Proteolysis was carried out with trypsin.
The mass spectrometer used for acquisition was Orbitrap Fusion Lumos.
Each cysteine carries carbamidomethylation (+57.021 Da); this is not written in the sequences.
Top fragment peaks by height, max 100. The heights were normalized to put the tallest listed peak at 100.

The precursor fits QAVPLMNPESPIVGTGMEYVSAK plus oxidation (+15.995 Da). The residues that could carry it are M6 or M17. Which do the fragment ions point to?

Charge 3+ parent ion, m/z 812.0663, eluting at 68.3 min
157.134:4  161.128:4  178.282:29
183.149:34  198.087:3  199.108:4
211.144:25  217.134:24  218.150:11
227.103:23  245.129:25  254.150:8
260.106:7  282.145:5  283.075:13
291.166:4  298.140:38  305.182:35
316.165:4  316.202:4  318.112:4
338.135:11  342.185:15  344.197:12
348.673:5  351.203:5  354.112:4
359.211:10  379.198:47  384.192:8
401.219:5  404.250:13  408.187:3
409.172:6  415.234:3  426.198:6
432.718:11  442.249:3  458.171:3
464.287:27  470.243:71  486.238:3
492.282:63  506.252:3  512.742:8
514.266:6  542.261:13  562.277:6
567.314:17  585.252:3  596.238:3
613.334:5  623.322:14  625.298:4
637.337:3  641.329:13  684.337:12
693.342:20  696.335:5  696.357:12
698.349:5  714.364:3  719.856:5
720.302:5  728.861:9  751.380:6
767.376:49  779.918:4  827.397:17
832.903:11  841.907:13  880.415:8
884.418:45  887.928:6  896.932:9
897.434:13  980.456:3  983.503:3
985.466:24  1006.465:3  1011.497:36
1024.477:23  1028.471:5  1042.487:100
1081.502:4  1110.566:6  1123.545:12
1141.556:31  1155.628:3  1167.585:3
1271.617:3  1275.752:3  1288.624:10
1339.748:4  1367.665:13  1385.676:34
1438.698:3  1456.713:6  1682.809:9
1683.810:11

The residue carrying it is M6: QAVPLM[Oxidation]NPESPIVGTGMEYVSAK. With the modification on M6 there is a fit to y8+ at 884.418, y10+ at 1042.487 and y11+ at 1141.556; with it on M17 there is not.

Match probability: 85%
Fragment annotation: 218.150 (y2+) | 282.145 (b3-NH3+) | 305.182 (y3+) | 318.112 (internal GME) | 379.198 (b4-NH3+) | 404.250 (y4+) | 492.282 (b5-NH3+) | 512.742 (y10-H2O++) | 562.277 (y11-H2O++) | 567.314 (y5+) | 696.357 (y6+) | 827.397 (y7+) | 884.418 (y8+) | 985.466 (y9+) | 1024.477 (y10-H2O+) | 1042.487 (y10+) | 1123.545 (y11-H2O+) | 1141.556 (y11+)